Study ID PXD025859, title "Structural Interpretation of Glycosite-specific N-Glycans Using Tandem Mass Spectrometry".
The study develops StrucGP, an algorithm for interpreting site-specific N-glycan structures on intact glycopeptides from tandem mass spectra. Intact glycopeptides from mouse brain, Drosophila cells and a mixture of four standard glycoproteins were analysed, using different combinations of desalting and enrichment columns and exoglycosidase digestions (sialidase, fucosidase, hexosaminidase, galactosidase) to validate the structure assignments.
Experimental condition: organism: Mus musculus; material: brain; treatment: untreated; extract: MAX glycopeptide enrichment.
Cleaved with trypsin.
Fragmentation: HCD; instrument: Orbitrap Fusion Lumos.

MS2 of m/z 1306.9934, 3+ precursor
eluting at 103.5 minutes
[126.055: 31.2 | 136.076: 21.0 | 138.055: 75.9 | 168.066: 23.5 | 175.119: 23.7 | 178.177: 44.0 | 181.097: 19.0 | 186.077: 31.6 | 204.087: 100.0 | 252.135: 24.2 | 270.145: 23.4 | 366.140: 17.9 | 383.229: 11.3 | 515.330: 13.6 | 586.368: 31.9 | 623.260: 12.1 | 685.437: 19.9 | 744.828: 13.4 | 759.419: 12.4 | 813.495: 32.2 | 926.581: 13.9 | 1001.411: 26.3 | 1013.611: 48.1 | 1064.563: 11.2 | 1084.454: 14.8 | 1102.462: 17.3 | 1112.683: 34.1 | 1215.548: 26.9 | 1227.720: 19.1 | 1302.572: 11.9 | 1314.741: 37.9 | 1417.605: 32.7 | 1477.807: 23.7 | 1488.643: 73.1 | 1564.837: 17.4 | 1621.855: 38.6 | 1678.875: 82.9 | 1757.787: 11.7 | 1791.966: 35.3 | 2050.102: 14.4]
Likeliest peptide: HIC(+57.02)PDGSYATLSDAPTAITGVIGGSYSDVSIQVANLLR
Confidence in the match: 99%
Modified residues: carbamidomethylation on C3; Elemental formula: C170H272N46O58S; Calculated mass: 3917.9469 Da; Mass error: +2.9 ppm; Bond coverage: 22 of 37; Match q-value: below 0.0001; Protein: Metabotropic glutamate receptor 2 (Grm2, Q14BI2); Species: Mus musculus
Annotated peaks: 136.08 -> immonium Y; 175.12 -> y1; 252.14 -> internal APT-H2O; 270.15 -> internal APT; 383.23 -> internal PTAI; 515.33 -> y4; 586.37 -> y5; 623.26 -> b5; 685.44 -> y6; 744.83 -> b14(2+); 813.50 -> y7; 926.58 -> y8; 1001.41 -> b9; 1013.61 -> y9; 1084.45 -> b10-H2O; 1102.46 -> b10; 1112.68 -> y10; 1215.55 -> b11; 1302.57 -> b12; 1314.74 -> y12; 1417.61 -> b13; 1477.81 -> y13; 1488.64 -> b14; 1564.84 -> y14; 1621.86 -> y15; 1678.88 -> y16; 1757.79 -> b17; 1791.97 -> y17